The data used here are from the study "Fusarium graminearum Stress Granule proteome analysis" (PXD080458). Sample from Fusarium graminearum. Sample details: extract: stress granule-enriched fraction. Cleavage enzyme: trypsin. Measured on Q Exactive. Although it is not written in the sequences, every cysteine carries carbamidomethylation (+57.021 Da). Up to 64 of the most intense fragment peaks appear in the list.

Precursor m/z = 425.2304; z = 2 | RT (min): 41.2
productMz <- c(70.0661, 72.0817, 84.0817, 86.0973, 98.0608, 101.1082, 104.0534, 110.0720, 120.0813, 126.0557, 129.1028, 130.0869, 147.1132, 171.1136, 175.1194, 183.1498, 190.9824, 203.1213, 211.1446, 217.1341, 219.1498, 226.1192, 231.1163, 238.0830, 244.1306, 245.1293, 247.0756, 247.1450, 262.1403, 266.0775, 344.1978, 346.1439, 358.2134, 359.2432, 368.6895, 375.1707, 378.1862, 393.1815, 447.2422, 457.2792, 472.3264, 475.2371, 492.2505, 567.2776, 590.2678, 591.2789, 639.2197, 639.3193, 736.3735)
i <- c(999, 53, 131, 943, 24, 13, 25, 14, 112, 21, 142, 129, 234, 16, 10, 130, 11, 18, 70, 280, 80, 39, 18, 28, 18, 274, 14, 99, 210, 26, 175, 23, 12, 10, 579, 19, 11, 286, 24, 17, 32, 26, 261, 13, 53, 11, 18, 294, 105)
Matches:
1) LPFVMDK	confident, 99%
Calculated mass: 848.4466 Da; Error: -0.4 ppm; Bond coverage: 6 of 6; Organism: Gibberella zeae; Neutral mass: 848.446 Da; Residues the ladder does not order: none
Ions assigned: imm P at 70.0661, imm V at 72.0817, imm K-NH3 at 84.0817, imm L/I at 86.0973, imm K at 101.1082, imm M at 104.0534, imm F at 120.0813, y1-H2O at 129.1028, y1-NH3 at 130.0869, y1 at 147.1132, a2 at 183.1498, internal VM-CO at 203.1213, b2 at 211.1446, internal PF-CO at 217.1341, internal FV-CO at 219.1498, internal VM at 231.1163, y2-H2O at 244.1306, internal PF at 245.1293, internal MD at 247.0756, internal FV at 247.1450, y2 at 262.1403, internal PFV at 344.1978, internal VMD at 346.1439, b3 at 358.2134, y6^2 at 368.6895, y3-H2O at 375.1707, internal FVM at 378.1862, y3 at 393.1815, b4 at 457.2792, internal PFVM at 475.2371, y4 at 492.2505, internal PFVMD at 590.2678, y5 at 639.3193, y6 at 736.3735